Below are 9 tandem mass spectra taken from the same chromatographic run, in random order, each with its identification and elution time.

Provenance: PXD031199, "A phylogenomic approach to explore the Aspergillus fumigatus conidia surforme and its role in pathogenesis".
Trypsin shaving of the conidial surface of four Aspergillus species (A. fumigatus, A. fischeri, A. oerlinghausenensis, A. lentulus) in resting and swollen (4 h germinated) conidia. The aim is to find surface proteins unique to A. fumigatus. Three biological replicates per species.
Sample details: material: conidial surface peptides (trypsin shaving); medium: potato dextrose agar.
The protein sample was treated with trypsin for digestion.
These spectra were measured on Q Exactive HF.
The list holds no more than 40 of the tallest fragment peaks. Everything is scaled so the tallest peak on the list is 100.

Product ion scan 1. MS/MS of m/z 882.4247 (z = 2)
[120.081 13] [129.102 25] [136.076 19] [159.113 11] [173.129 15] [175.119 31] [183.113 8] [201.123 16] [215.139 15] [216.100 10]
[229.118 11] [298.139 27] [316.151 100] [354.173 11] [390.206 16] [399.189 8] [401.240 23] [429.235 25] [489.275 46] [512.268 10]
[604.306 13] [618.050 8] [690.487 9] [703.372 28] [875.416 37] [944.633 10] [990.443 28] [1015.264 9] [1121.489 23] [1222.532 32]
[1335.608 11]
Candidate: ISDLLTMDGDVDVSQR
Match probability: 0.99
Annotated peaks: 316.151 [b3] | 489.275 [y4] | 875.416 [y8] | 1222.532 [y11] | 175.119 [y1] | 703.372 [y6] | 990.443 [y9] | 298.139 [b3-H2O] | 429.235 [b4] | 401.240 [a4] | 1121.489 [y10] | 201.123 [b2] | 390.206 [y3] | 173.129 [a2] | 215.139 [int. LT] | 604.306 [y5] | 229.118 [int. DL] | 1335.608 [y12] | 183.113 [b2-H2O]
tR = 52.9 min

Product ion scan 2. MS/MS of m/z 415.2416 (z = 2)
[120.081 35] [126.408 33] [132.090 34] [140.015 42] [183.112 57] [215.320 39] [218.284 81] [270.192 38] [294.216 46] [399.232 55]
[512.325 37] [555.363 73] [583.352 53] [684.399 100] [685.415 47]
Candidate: LREIAEV
Match probability: 0.95
Annotated peaks: 555.363 [a5] | 399.232 [b3] | 583.352 [b5] | 270.192 [b2] | 512.325 [b4]
tR = 41.9 min

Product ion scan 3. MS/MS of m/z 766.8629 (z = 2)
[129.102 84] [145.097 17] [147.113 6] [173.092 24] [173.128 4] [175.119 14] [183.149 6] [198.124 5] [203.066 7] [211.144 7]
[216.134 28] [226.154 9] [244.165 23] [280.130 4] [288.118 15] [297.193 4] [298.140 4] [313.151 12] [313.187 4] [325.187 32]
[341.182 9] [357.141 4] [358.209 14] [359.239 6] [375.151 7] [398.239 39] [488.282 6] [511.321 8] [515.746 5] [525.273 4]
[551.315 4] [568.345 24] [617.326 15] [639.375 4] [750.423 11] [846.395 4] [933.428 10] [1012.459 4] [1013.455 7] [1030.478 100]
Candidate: TADSKPSNDEELAR
Match probability: 0.99
Annotated peaks: 1030.478 [y9] | 173.092 [b2] | 145.097 [a2] | 288.118 [b3] | 617.326 [y5] | 175.119 [y1] | 933.428 [y8] | 1013.455 [y9-NH3] | 375.151 [b4] | 488.282 [y4] | 359.239 [y3] | 515.746 [y9^2] | 313.187 [int. SKP] | 846.395 [y7] | 357.141 [b4-H2O] | 1012.459 [y9-H2O]
tR = 23.2 min

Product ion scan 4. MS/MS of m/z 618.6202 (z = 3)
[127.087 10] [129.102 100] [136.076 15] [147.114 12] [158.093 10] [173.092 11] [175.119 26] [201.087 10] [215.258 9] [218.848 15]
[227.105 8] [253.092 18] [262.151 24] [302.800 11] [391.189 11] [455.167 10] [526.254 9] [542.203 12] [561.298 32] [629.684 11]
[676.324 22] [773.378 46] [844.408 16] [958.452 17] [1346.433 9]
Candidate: AMHDSPEKNAPDAVESR
Match probability: 0.99
Annotated peaks: 773.378 [y7] | 561.298 [y5] | 175.119 [y1] | 262.151 [y2] | 676.324 [y6] | 253.092 [int. HD] | 958.452 [y9] | 844.408 [y8] | 542.203 [b5] | 391.189 [y3] | 158.093 [y1-NH3] | 455.167 [b4]
tR = 25.5 min

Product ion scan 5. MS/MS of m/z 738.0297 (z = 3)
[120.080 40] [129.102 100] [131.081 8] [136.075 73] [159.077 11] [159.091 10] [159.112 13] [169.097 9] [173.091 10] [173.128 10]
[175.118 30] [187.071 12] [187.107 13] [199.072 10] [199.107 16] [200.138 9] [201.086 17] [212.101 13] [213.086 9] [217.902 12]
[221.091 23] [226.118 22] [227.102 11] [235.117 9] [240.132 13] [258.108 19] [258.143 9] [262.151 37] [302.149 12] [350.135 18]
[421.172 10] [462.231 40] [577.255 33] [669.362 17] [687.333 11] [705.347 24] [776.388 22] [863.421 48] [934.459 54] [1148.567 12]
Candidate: YGEAEKSGLETIASAKDAESR
Match probability: 0.99
Annotated peaks: 136.075 [imm Y] | 934.459 [y9] | 863.421 [y8] | 462.231 [y4] | 262.151 [y2] | 577.255 [y5] | 175.118 [y1] | 705.347 [y6] | 221.091 [b2] | 776.388 [y7] | 258.108 [int. GEA] | 350.135 [b3] | 201.086 [int. EA] | 240.132 [int. EK-H2O] | 187.071 [int. GE] | 687.333 [y6-H2O] | 159.077 [int. AS] | 421.172 [b4] | 173.091 [int. EA-CO] | 258.143 [int. EK] | 200.138 [int. AK] | 131.081 [int. AS-CO]
tR = 42.8 min

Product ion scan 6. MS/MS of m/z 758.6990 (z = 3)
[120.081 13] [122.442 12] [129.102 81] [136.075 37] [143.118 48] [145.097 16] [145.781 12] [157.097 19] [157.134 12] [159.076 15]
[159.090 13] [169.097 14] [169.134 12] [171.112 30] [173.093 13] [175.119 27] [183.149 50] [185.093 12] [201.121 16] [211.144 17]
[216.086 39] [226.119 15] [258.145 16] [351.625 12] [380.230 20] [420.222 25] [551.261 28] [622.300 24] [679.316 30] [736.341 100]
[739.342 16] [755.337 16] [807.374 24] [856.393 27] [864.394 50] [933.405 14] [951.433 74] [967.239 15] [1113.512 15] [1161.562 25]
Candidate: GLSPPGKMEDTPLSGAGGAMSTGR
Match probability: 0.99
Annotated peaks: 736.341 [y8] | 951.433 [y11] | 864.394 [y10] | 183.149 [int. PL-CO] | 143.118 [a2] | 171.112 [b2] | 679.316 [y7] | 551.261 [y5] | 175.119 [y1] | 420.222 [y4] | 1161.562 [y13] | 622.300 [y6] | 807.374 [y9] | 380.230 [int. PPGK] | 157.097 [int. SP-CO] | 211.144 [int. PL] | 201.121 [int. LS] | 258.145 [b3] | 159.076 [int. TG] | 1113.512 [b11] | 933.405 [y11-H2O] | 185.093 [int. SP]
tR = 45.4 min

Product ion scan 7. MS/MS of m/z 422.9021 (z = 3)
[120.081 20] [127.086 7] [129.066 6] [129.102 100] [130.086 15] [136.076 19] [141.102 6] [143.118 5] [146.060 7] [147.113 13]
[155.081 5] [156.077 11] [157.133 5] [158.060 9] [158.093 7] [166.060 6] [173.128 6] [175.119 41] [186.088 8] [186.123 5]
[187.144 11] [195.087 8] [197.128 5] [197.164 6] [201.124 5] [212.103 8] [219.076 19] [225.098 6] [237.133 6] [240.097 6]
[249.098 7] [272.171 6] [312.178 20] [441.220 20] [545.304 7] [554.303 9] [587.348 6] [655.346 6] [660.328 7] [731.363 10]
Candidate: KIGQANTLEHR
Match probability: 0.99
Annotated peaks: 175.119 [y1] | 441.220 [y3] | 312.178 [y2] | 554.303 [y4] | 158.093 [y1-NH3] | 655.346 [y5] | 141.102 [b3-H2O^2]
tR = 25.9 min

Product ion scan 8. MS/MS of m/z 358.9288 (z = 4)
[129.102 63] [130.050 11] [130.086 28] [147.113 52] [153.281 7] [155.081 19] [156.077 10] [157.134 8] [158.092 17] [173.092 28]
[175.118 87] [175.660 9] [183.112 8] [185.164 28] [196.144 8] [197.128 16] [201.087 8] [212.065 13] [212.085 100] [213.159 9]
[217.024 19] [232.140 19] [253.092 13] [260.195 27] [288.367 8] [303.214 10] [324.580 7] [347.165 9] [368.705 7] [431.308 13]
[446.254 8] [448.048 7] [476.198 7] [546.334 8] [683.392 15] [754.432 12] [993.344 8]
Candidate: (+42.01)-SAEPDHAHDKKR
Match probability: 0.99
Annotated peaks: 175.118 [y1] | 173.092 [a2] | 158.092 [y1-NH3] | 683.392 [y5] | 431.308 [y3] | 754.432 [y6] | 130.050 [b1] | 303.214 [y2] | 546.334 [y4] | 201.087 [b2] | 446.254 [y7^2]
tR = 21.6 min

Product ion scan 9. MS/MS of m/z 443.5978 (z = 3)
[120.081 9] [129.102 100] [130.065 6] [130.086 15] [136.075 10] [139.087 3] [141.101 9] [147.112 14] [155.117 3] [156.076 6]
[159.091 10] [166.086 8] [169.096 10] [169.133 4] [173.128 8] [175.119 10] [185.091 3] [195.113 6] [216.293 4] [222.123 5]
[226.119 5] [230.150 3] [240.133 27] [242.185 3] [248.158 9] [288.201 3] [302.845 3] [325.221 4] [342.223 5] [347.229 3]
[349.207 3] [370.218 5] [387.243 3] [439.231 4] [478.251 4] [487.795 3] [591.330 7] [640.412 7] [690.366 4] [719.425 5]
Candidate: EKPAALKLETTK
Match probability: 0.99
Annotated peaks: 129.102 [y1-H2O] | 240.133 [b2-H2O] | 130.086 [y1-NH3] | 147.112 [y1] | 169.096 [b3-H2O^2] | 248.158 [y2] | 591.330 [y5] | 719.425 [y6] | 478.251 [y4] | 349.207 [y3] | 230.150 [a2] | 487.795 [y9^2]
tR = 36.0 min